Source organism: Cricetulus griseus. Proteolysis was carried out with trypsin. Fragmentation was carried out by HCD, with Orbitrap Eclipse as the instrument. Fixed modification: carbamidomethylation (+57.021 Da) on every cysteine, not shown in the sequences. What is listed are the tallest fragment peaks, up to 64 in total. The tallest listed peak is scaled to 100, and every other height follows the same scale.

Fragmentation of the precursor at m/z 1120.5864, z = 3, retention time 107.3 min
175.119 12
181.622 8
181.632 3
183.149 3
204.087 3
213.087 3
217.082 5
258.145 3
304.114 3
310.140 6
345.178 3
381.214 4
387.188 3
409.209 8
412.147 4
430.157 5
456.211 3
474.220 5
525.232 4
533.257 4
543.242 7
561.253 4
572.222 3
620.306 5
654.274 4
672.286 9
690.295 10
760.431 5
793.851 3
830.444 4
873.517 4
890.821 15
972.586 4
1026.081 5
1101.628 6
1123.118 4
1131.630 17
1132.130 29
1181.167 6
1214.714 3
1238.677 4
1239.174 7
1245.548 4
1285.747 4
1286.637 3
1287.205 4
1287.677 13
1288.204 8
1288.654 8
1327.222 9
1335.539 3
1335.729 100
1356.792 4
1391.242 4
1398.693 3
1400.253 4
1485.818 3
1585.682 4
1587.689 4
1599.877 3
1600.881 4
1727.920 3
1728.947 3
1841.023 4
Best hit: SESSGLEPPDVPNPILQNEAALEVLQESIKR
P(correct): 99%
Modified residues: none
Elemental formula: C145H239N39O52
Error: +3.5 ppm
Bonds covered: 21 of 30
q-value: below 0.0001
Observed mass: 3358.737 Da
Fragment matches:
y1+	175.119
y6+	760.431
y7+	873.517
y8+	972.586
y9+	1101.628
y10+	1214.714
y11+	1285.747
y12+	1356.792
y13+	1485.818
y14+	1599.877
y15+	1727.920
y16+	1841.023
y18++	1026.081
y20++	1131.630
y21++	1181.167
y22++	1238.677
y23++	1287.205
y24++	1335.729
y25++	1400.253
b2+	217.082
b3+	304.114
b6+	561.253
b7+	690.295
y20-NH3++	1123.118
y24-NH3++	1327.222
y25-H2O++	1391.242
b5-H2O+	430.157
b6-H2O+	543.242
b7-H2O+	672.286
a6+	533.257
int(PD)	213.087
int(SGL)	258.145
int(PPD)	310.140
int(SSGL)	345.178
int(SGLE)	387.188
int(PPDV)	409.209
int(PPDVPN)	620.306
y20++ 13C	1132.130
y22++ 13C	1239.174
y14+ 13C	1600.881